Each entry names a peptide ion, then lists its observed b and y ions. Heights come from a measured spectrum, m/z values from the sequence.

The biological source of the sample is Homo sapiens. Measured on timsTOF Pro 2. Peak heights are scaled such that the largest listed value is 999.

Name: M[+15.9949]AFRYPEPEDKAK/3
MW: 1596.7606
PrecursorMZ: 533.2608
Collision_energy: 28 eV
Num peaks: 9
456.208 490 b7^2
461.272 999 y4
590.314 614 y5
626.769 712 b10^2
687.367 542 y6
690.351 600 y11^2
725.870 705 y12^2
816.410 359 y7
911.408 268 b7

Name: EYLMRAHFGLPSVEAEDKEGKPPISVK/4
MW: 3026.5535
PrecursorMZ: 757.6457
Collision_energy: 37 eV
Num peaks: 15
524.755 241 b8^2
543.350 545 y5
553.266 758 b9^2
640.403 269 y6
663.867 376 y12^2
693.339 595 b5
701.850 553 b12^2
751.385 383 b13^2
825.519 156 y8
851.424 496 b15^2
856.957 631 y16^2
905.483 999 y17^2
1064.070 340 y20^2
1105.525 446 b9
1218.609 475 b10

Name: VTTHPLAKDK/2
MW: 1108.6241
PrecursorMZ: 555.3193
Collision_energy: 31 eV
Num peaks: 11
262.140 556 y2
439.230 999 b4
461.272 433 y4
649.367 438 b6
671.409 608 y6
720.404 427 b7
808.468 268 y7
848.499 129 b8
909.515 335 y8
963.526 309 b9
1010.563 324 y9

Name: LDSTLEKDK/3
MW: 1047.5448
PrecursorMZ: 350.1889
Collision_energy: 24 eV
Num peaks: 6
390.235 395 y3
468.238 830 y8^2
519.277 467 y4
632.361 89 y5
733.409 999 y6
820.441 467 y7

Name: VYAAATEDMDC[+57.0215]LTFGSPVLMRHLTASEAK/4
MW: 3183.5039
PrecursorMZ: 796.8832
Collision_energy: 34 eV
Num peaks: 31
263.139 390 b2
334.176 260 b3
360.200 180 y7^2
405.213 25 b4
476.250 355 b5
505.262 22 y5
506.780 245 y9^2
572.301 205 y10^2
577.298 165 b6
606.309 335 y6
706.341 180 b7
719.393 332 y7
726.903 457 y13^2
770.419 195 y14^2
798.930 999 y15^2
821.368 192 b8
872.464 295 y16^2
922.988 305 y17^2
952.408 330 b9
979.530 407 y18^2
1059.545 112 y19^2
1067.435 185 b10
1117.059 240 y20^2
1143.594 242 y10
1182.579 267 y21^2
1227.466 107 b11
1240.093 252 y22^2
1304.614 165 y23^2
1340.550 200 b12
1355.138 152 y24^2
1441.597 265 b13

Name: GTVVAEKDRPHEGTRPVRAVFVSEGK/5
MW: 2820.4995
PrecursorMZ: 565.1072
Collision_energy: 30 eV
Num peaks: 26
204.134 409 y2
258.145 620 b3
333.177 551 y3
357.213 846 b4
420.209 792 y4
428.250 645 b5
478.762 487 b9^2
519.277 591 y5
557.293 477 b6
594.840 512 y11^2
595.817 999 b11^2
660.339 477 b12^2
666.346 458 y6
672.891 54 y12^2
688.849 433 b13^2
723.415 335 y13^2
751.926 635 y14^2
765.414 197 y7
816.447 571 y15^2
817.424 615 b15^2
836.451 664 y8
933.503 226 y17^2
993.535 576 b18^2
1053.569 290 b10
1188.674 295 y11
1282.688 231 y23^2

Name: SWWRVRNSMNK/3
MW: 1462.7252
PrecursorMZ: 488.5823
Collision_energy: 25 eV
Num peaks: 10
274.119 317 b2
436.238 465 b6^2
479.228 625 y4
493.259 304 b7^2
536.775 161 b8^2
593.271 330 y5
602.296 452 b9^2
616.299 443 b4
659.317 999 b10^2
688.854 439 y10^2

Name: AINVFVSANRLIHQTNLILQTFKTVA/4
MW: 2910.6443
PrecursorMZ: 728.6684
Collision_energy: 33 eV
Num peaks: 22
299.171 662 b3
398.240 578 b4
418.266 161 y4
454.266 567 y8^2
565.334 422 y5
666.382 803 y6
674.895 331 y12^2
782.441 482 b14^2
794.441 437 y7
889.987 346 b16^2
907.525 211 y8
946.529 371 b17^2
998.589 161 y17^2
1003.071 999 b18^2
1020.609 467 y9
1059.613 562 b19^2
1123.642 311 b20^2
1134.645 191 y20^2
1247.700 618 b22^2
1247.736 572 y11
1257.713 738 y22^2
1348.783 402 y12

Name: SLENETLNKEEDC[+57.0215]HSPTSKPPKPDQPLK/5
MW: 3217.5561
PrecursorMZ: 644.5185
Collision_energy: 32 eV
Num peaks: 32
357.250 110 y3
413.245 182 y7^2
444.209 123 b4
461.771 250 y8^2
485.308 57 y4
510.298 999 y9^2
573.251 116 b5
574.345 104 y10^2
600.335 31 y5
617.861 142 y11^2
644.307 157 b11^2
668.385 251 y12^2
674.299 206 b6
697.388 267 y6
701.820 116 b12^2
716.912 527 y13^2
760.428 282 y14^2
825.483 128 y7
828.957 114 y15^2
850.365 80 b14^2
893.881 158 b15^2
908.972 131 y16^2
922.536 527 y8
942.407 101 b16^2
966.486 45 y17^2
1019.588 191 y9
1095.528 82 y19^2
1100.495 83 b19^2
1159.576 114 y20^2
1216.597 115 y21^2
1234.715 13 y11
1432.816 61 y13

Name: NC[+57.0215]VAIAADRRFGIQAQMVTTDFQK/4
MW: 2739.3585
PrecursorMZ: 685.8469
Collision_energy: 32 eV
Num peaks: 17
374.149 618 b3
486.240 524 b9^2
537.267 530 y4
558.270 519 b5
638.314 502 y5
705.358 673 y12^2
739.362 999 y6
807.403 966 y14^2
815.372 392 b8
822.425 773 b15^2
838.430 601 y7
886.455 403 b16^2
951.975 811 b17^2
969.471 701 y8
1001.509 458 b18^2
1168.567 298 y10
1233.650 464 y22^2

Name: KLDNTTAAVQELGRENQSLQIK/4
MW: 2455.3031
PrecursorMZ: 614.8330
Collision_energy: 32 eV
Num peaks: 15
242.186 459 b2
260.197 406 y2
357.213 555 b3
471.256 387 b4
572.304 794 b5
642.843 612 b12^2
643.365 521 y11^2
744.389 469 b7
749.405 401 b14^2
813.926 664 b15^2
856.968 291 y15^2
934.977 387 b17^2
978.493 492 b18^2
1035.035 440 b19^2
1099.064 999 b20^2

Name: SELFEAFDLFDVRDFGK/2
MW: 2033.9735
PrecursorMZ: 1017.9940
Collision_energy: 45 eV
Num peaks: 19
330.166 873 b3
351.203 999 y3
466.230 543 y4
477.234 897 b4
606.277 543 b5
622.331 944 y5
677.314 598 b6
721.399 440 y6
824.383 677 b7
836.426 385 y7
939.409 385 b8
983.495 881 y8
1052.494 283 b9
1211.605 708 y10
1314.589 417 b11
1358.674 496 y11
1413.657 330 b12
1429.711 173 y12
1684.785 692 b14